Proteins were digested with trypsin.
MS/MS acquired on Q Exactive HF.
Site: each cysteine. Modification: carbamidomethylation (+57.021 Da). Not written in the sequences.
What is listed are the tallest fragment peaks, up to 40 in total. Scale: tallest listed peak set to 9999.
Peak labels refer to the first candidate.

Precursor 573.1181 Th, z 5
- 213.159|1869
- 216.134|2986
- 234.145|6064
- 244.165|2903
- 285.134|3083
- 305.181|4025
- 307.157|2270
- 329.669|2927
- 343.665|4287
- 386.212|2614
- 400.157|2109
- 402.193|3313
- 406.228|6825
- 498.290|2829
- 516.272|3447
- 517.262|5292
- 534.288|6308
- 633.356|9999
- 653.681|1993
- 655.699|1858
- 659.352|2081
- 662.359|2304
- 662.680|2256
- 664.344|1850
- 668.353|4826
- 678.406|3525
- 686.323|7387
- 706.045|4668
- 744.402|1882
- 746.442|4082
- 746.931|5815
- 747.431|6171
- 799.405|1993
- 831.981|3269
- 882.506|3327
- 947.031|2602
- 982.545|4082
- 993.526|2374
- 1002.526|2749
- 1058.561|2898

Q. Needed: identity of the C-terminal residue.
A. K = lysine.

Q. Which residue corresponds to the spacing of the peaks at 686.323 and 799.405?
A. That is a gap of 113.082, so it matches leucine or isoleucine (L/I) (residue mass 113.084).

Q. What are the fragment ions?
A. 213.159 (int. IV), 216.134 (y2-H2O), 234.145 (y2), 285.134 (int. FH), 305.181 (y3), 343.665 (b6++), 400.157 (int. DFH), 402.193 (b4), 406.228 (y4), 498.290 (y14+++), 516.272 (y5-H2O), 517.262 (y5-NH3), 534.288 (y5), 633.356 (y6), 668.353 (b19+++), 678.406 (y13++), 686.323 (b6), 706.045 (b20+++), 746.442 (y7), 746.931 (y14++), 747.431 (y14++ iso1), 799.405 (b7), 831.981 (y16++), 882.506 (y17++), 947.031 (y18++), 982.545 (y19++), 1058.561 (b20++)

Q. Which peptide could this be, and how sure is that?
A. ASKDFHIVAETGIHARPATLLVQTASK
Est. probability: 99%

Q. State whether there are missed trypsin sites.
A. Number missed: 1, directly after K3.